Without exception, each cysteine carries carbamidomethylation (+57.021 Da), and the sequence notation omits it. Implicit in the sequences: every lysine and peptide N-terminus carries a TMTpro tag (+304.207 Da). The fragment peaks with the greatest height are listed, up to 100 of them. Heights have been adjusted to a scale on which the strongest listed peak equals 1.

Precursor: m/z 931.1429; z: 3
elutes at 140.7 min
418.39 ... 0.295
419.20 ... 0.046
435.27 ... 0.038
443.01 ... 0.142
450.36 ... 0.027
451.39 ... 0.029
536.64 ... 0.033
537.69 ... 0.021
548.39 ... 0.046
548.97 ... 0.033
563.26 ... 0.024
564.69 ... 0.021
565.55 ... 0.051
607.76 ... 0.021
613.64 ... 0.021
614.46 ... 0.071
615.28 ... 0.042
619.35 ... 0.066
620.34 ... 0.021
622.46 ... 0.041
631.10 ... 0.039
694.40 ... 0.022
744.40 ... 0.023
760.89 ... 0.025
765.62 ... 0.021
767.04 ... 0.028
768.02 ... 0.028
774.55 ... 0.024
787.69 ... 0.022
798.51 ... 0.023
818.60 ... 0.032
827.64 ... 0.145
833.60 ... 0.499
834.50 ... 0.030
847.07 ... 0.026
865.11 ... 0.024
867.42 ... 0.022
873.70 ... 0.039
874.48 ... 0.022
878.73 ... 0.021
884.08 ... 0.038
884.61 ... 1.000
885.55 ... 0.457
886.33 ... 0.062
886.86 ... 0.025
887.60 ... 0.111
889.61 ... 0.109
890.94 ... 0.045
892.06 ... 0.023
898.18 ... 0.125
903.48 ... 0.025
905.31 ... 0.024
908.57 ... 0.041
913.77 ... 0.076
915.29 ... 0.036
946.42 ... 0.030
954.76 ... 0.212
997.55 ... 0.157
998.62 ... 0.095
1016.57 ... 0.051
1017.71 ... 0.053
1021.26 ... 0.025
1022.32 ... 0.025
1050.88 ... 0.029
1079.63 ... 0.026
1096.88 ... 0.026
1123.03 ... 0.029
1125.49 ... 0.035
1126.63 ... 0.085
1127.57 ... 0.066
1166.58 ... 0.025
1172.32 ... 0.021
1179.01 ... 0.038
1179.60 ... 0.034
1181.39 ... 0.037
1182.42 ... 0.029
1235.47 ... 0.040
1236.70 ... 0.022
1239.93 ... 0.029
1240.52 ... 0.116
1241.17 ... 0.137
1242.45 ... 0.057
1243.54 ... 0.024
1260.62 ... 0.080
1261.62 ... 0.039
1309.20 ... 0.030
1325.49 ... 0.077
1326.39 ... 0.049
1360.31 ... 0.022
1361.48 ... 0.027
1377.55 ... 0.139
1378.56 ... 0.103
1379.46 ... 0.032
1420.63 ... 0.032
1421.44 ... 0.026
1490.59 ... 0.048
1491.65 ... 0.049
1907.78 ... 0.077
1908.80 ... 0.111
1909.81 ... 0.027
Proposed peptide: IPVCIEDECNMELPPAALLFR
Conf.: 99%
Runners-up: nothing close
Modified residues: only the fixed ones
Formula: C117[13C]7H200N28[15N]2O36S3
Monoisotopic mass: 2790.4079 Da
Explained intensity: 59%
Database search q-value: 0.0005
Organism: Mus musculus
Observed mass: 2790.407 Da
Matched peaks: 418.39 (b1+), 419.20 (b1+ isotope), 435.27 (y3+), 443.01 (y8++), 548.39 (y4+), 614.46 (b3+), 619.35 (y5+), 620.34 (y5+ isotope), 774.55 (b4+), 833.60 (b11++), 884.61 (y8+), 885.55 (y8+ isotope), 887.60 (b5+), 898.18 (b12++), 954.76 (b13++), 997.55 (y9+), 998.62 (y9+ isotope), 1016.57 (b6+), 1126.63 (y10+), 1127.57 (y10+ isotope), 1240.52 (y11-NH3+), 1260.62 (b8+), 1261.62 (b8+ isotope), 1420.63 (b9+), 1421.44 (b9+ isotope), 1907.78 (b13+), 1908.80 (b13+ isotope)

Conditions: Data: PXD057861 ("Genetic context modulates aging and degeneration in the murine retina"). Species of origin: Mus musculus. Conditions of this sample: material: retina; mixed conditions: nine mouse strains at 4, 12 and 18 months, both sexes, plus pooled carrier channel. The digestion used trypsin. The instrument was Orbitrap Eclipse, and the fragmentation method was CID. Fragment m/z values are accurate only to about 0.5.